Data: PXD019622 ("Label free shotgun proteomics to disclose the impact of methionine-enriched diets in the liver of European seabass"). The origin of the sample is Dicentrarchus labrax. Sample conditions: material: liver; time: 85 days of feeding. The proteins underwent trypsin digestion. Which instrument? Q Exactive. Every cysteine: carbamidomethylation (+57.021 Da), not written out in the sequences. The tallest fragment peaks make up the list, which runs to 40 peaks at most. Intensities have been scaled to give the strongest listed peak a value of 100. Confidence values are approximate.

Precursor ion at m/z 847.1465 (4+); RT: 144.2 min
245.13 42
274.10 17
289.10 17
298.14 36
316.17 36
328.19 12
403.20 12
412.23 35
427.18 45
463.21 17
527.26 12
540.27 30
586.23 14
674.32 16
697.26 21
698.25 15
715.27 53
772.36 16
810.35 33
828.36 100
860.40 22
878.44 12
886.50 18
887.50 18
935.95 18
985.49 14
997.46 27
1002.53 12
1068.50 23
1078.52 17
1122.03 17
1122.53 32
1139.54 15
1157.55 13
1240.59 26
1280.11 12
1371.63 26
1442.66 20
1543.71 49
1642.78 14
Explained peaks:
int PF 245.13
int SGE 274.10
b2 289.10
int PAE 298.14
int PFA 316.17
int VDL 328.19
int PFAS 403.20
y3 412.23
int PAEE 427.18
y4 527.26
int PAEEL 540.27
b5 586.23
y5 674.32
b6-H2O 697.26
b6-NH3 698.25
b6 715.27
y13++ 772.36
b7-H2O 810.35
b7 828.36
y6 860.40
y15++ 878.44
y16++ 935.95
y17++ 985.49
y7 997.46
y8 1068.50
y19++ 1078.52
y20++ 1122.03
y20++ iso1 1122.53
y9 1139.54
y21++ 1157.55
y10 1240.59
y11 1371.63
y12 1442.66
y13 1543.71
y14 1642.78
Suggested sequence: QCPAEELPFASGEVDLVTAMTAAHWFDHQK (0.99)
PTMs: only the fixed ones; Theoretical neutral mass: 3384.5543 Da; Explained intensity: 92%; Bonds covered: 22 of 29; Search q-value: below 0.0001; Source protein: Si:ch211-93g23.2 (A0A8C4IUB3); Protein's organism: Dicentrarchus labrax; Order not shown by the fragments: Q1-C2, P3-E5, P8-F9, G12-E13, H28-K30